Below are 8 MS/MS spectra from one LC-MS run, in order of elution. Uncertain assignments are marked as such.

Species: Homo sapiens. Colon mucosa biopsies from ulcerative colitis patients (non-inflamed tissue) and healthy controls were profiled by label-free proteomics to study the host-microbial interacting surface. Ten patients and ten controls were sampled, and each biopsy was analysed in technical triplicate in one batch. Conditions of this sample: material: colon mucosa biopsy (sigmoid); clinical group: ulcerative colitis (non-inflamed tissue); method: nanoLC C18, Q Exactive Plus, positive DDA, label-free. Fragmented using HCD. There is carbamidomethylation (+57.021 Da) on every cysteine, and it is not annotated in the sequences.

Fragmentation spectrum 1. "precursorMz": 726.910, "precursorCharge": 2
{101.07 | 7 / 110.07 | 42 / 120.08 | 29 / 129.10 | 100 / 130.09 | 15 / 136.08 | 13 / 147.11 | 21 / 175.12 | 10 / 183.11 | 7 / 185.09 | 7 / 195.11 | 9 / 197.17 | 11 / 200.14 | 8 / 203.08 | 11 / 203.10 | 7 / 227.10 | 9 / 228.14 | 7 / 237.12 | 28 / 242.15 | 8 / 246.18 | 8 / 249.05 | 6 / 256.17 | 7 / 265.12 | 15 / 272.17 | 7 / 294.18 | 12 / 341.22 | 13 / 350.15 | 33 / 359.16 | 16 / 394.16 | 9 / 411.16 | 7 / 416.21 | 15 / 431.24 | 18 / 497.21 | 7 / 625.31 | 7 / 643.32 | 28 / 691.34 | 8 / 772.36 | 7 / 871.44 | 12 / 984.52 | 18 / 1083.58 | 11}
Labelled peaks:
129.10	y1-H2O
110.07	imm(H)
120.08	imm(F)
643.32	y5
147.11	y1
431.24	y3
984.52	y8
130.09	y1-NH3
341.22	IQV internal
871.44	y7
294.18	y2
1083.58	y9
625.31	y5-H2O
772.36	y6
497.21	PDHF internal
101.07	imm(Q)
Best match: KIQVLVEPDHFK
How sure: 0.90
Modifications: none
Cleavages seen: 8 of 11
From protein: Galectin-3 (LGALS3, P17931)

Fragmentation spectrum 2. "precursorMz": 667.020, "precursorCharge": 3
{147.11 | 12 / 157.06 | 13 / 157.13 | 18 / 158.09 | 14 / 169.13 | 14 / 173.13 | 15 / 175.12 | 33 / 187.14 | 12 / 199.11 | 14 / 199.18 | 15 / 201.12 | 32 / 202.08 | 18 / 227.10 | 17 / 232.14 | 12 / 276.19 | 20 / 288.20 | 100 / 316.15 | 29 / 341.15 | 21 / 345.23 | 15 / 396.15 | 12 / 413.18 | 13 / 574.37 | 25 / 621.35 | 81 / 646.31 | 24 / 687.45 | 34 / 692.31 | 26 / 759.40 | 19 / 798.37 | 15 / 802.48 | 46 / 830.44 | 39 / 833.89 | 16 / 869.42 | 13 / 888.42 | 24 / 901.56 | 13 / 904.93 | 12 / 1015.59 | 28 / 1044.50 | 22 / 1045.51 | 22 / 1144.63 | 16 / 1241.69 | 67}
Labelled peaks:
621.35	y11++
1241.69	y11
802.48	y7
687.45	y6
175.12	y1
201.12	TV internal
316.15	TVD internal
1015.59	y9
574.37	y5
341.15	PEN internal
202.08	b2
227.10	PE internal
1144.63	y10
173.13	TV-CO internal
158.09	y1-NH3
199.11	PE-CO internal
413.18	b4-H2O
901.56	y8
232.14	y2
Best match: SNQTVDIPENVDITLKGR
How sure: 0.98
Modifications: none
Cleavages seen: 10 of 17
From protein: Large ribosomal subunit protein uL6 (RPL9, P32969)

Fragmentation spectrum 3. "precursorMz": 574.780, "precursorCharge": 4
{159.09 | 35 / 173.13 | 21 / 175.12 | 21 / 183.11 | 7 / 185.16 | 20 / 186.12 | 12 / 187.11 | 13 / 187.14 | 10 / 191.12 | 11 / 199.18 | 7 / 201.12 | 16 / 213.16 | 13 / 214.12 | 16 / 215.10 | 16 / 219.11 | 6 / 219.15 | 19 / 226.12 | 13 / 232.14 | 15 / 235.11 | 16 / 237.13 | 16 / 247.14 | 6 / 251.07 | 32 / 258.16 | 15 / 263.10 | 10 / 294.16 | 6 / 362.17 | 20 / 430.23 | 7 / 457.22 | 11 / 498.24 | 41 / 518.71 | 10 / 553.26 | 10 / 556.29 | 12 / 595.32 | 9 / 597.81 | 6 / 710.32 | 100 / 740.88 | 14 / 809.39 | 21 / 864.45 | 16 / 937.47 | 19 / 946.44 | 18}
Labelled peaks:
710.32	y6
498.24	y4
175.12	y1
809.39	y7
362.17	b3
215.10	b2
232.14	y2
187.11	a2
457.22	YGVH internal
294.16	GVH internal
Best match: VDFVQEVN[+0.9840]VYGVHVPDHEGR
How sure: 0.50
Lower-ranked matches: VDFVQ[+0.9840]EVNVYGVHVPDHEGR - 0.35; something else - 0.15
From protein: Long-chain fatty acid transport protein 2 (SLC27A2, O14975)

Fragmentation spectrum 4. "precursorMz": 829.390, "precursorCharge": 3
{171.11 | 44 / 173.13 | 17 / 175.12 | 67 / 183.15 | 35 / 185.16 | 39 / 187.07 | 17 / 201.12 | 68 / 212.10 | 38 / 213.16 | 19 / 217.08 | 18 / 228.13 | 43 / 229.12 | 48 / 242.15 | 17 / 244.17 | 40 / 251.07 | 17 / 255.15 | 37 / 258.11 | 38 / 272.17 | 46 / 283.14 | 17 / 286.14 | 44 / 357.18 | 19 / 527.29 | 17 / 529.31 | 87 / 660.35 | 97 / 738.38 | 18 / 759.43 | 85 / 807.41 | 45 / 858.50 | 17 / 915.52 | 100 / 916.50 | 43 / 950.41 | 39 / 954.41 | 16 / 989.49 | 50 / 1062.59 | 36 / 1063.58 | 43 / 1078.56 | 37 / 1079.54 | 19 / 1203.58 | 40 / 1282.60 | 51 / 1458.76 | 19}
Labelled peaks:
915.52	y9
660.35	y6
529.31	y5
759.43	y7
201.12	TV internal
175.12	y1
229.12	DL internal
272.17	y2
228.13	y4-NH3++
950.41	b8
258.11	EQ internal
255.15	y2-NH3
1062.59	y10
217.08	ES internal
173.13	TV-CO internal
858.50	y8
Best match: KDEYDDLAESEQFGVVMGTVPR as its M+1 isotope
How sure: 0.80
Lower-ranked matches: KDEYDDLAESEQ[+0.9840]FGVVMGTVPR - 0.10
From protein: Protein diaphanous homolog 1 (DIAPH1, O60610)

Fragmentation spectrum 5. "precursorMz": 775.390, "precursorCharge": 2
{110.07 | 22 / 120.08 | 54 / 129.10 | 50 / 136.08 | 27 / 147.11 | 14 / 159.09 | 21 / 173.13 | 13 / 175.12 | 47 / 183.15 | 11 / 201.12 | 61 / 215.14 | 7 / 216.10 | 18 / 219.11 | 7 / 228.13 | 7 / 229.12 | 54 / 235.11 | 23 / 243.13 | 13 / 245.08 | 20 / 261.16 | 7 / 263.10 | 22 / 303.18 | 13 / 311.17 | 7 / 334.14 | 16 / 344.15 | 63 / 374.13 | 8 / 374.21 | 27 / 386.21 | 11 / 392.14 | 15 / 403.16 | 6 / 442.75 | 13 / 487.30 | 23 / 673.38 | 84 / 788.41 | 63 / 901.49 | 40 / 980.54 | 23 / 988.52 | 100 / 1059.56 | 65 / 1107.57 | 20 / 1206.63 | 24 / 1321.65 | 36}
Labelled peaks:
988.52	y8
673.38	y5
1059.56	y9
344.15	b3
788.41	y6
201.12	a2
120.08	imm(F)
229.12	b2
175.12	y1
901.49	y7
1321.65	y11
374.21	y3
1206.63	y10
235.11	DF-CO internal
487.30	y4
263.10	DF internal
159.09	imm(W)
245.08	ED internal
334.14	DFA internal
392.14	EDF internal
303.18	y2
374.13	EDF-H2O internal
219.11	FA internal
Best match: VEDFASIDWLAQR
How sure: 0.99
Modifications: none
Cleavages seen: 11 of 12
From protein: Lanosterol synthase (LSS, P48449)

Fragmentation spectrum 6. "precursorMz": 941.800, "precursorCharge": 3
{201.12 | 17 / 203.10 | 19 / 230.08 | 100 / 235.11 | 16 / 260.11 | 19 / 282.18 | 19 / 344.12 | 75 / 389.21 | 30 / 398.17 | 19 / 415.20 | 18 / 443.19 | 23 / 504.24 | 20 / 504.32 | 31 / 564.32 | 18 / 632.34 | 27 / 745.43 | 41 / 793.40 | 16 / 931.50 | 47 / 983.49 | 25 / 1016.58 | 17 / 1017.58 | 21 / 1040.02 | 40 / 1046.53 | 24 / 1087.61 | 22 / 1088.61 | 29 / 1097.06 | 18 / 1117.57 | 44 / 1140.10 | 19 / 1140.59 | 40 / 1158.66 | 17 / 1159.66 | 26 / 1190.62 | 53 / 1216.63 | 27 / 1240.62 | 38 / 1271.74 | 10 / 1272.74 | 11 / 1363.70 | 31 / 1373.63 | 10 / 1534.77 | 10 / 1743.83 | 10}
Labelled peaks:
230.08	b2
344.12	b3
1190.62	y21++
931.50	y7
1117.57	y9
1040.02	y18++
1140.59	y20++ iso1
1363.70	y11
389.21	y3
632.34	y5
1216.63	y10
983.49	y17++
1046.53	y8
443.19	b4
504.24	y4
1140.10	y20++
415.20	a4
201.12	VT internal
Best match: NDNVTSLLNASSDKFVADLWKDVDR as its M+1 isotope
How sure: 0.85
Lower-ranked matches: something else - 0.15
Modifications: none
Cleavages seen: 14 of 24
From protein: Myosin-11 (MYH11, P35749)

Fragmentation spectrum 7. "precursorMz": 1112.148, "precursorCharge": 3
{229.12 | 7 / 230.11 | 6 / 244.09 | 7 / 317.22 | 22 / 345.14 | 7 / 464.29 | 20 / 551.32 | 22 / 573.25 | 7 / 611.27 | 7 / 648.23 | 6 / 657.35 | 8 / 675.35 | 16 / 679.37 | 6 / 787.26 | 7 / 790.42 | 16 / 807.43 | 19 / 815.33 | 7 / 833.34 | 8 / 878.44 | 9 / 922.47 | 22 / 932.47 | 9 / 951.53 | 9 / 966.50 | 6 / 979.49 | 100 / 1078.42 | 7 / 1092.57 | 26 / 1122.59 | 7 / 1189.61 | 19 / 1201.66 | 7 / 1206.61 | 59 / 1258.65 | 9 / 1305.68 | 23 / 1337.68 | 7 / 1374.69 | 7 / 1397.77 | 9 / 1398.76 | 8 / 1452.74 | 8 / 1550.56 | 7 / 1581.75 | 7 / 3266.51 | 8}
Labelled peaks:
979.49	y9
1206.61	y11
1092.57	y10
1305.68	y12
317.22	y3
551.32	y5
922.47	y8
464.29	y4
807.43	y7
1189.61	y11-NH3
790.42	y7-NH3
1452.74	y13
833.34	b7
815.33	b7-H2O
1078.42	b9
229.12	b2
345.14	DTQ internal
244.09	QD internal
573.25	b5
230.11	TQ internal
679.37	y6
Best match: LDTQDMENMSDDDGWEFVNLGDQQSFGIK
How sure: 0.99
Modifications: none
Cleavages seen: 15 of 28
From protein: Importin-5 (IPO5, O00410)

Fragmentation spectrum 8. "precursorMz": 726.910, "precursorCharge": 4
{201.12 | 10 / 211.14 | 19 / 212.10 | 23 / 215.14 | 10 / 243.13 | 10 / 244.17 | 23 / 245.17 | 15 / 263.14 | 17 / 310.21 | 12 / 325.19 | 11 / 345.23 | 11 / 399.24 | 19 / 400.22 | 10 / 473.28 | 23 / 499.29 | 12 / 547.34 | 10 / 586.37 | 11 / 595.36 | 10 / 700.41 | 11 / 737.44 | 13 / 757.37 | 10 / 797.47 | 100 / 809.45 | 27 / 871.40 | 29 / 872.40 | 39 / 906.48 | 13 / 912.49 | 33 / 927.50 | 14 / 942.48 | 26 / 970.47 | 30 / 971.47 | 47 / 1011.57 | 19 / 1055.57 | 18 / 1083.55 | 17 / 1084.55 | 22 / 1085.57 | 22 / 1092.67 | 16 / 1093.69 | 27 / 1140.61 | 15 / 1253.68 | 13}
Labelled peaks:
797.47	y7
912.49	y8
942.48	b10
473.28	y4
399.24	y7++
1011.57	y9
1140.61	y10
1253.68	y11
499.29	b6
310.21	PLV internal
586.37	y5
325.19	PNI internal
345.23	y3
700.41	y6
400.22	b5
Best match: GGITAVTVN[+0.9840]QSLLSPLVLEVDPNIQAVR
How sure: 0.40
Lower-ranked matches: GGITAVTVNQ[+0.9840]SLLSPLVLEVDPNIQAVR - 0.35; GGITAVTVNQSLLSPLVLEVDPNIQAVR as its M+1 isotope - 0.10
From protein: Keratin, type II cytoskeletal 8 (KRT8, P05787)